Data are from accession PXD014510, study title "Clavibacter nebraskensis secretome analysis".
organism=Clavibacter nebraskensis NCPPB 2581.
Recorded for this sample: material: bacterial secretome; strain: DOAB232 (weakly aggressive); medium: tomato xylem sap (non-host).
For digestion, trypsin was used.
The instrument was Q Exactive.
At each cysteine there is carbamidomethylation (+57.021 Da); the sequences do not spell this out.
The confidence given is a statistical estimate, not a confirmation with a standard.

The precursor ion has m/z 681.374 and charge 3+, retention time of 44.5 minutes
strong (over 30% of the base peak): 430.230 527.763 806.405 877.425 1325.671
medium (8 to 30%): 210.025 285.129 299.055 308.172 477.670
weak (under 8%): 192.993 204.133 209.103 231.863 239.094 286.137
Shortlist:
  AHVTKPVVAYVAGFTAPEGK [very likely]
Modified residues: none; Calculated monoisotopic mass: 2041.0997 Da; Explained intensity: 47%; Backbone bonds with an ion: 5 of 19; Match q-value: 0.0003
Peaks accounted for: 806.41 y8, 430.23 y4, 308.17 b3, 204.13 y2, 209.10 b2